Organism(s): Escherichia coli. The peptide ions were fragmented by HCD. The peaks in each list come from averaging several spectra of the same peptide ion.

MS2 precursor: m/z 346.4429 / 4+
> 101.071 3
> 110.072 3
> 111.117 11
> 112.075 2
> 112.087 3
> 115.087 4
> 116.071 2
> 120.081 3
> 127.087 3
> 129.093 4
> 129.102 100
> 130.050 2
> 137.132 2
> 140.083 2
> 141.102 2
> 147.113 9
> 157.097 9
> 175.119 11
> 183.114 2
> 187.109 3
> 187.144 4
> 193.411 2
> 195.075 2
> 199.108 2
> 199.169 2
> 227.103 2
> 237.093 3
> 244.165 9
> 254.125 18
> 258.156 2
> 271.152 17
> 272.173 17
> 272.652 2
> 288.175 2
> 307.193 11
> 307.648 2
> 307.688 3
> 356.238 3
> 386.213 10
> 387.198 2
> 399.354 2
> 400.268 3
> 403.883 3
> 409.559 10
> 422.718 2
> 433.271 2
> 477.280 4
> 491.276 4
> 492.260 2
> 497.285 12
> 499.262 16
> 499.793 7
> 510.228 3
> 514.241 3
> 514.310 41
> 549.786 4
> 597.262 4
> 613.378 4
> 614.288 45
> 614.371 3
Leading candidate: GVNRLDDVNRPK
Match confidence: 0.99
Modified residues: none
Intensity explained: 53%
Bond coverage: 6 of 11
Protein match: CDP-diacylglycerol--serine O-phosphatidyltransferase PssA (pssA, P23830)
Residues the ladder does not order: G1-V2, N3-D7
Assignments:
129.102 → a2+
514.310 → y4+
271.152 → internal NR
499.262 → internal NRLD
497.285 → y4-NH3+
307.193 → y5++
409.559 → y10+++
157.097 → b2+
244.165 → y2+
147.113 → y1+
613.378 → y5+
112.087 → immonium R-NH3
400.268 → y3+
614.371 → y5+ 13C